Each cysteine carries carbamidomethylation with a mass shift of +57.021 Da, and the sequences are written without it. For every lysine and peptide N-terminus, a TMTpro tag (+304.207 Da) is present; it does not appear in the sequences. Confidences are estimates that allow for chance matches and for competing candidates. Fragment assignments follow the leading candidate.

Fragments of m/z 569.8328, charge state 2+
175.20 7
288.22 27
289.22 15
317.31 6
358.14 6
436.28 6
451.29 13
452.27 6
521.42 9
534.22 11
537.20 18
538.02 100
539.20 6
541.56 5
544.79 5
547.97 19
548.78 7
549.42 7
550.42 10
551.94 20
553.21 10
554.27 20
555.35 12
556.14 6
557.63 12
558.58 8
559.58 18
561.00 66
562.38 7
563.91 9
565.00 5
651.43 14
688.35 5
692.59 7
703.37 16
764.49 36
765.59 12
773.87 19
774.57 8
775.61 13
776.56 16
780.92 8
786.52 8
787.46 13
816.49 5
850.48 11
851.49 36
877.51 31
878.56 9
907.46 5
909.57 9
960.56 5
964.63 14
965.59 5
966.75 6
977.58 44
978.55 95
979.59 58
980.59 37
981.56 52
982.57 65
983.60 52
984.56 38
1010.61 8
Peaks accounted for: y(1) +R at 175.20; y(6) at 703.37; b(1) +M at 436.28; b(2) +N at 550.42; b(3) +T at 651.43; b(4) +L at 764.49; b(5) +L at 877.51; b(6) +S at 964.63; prec-H2O(2+) at 561.00; b(4)+i at 765.59; b(5)+i at 878.56; b(6)+i at 965.59
Putative peptide: MNTLLSR [40%] or MGSALLSR [25%]
Observed mass: 1137.651 Da

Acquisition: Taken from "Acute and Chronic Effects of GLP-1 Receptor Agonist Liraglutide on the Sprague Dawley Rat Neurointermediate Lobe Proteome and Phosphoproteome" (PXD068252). The analysed material came from Rattus norvegicus. Sample conditions: material: neurointermediate lobe of pituitary; strain: Sprague Dawley; fraction: 10. The peptides come from proteins digested with trypsin. Fragmentation: CID; instrument: Orbitrap Fusion Lumos. Low-resolution MS/MS; allow 0.5 m/z on fragment masses.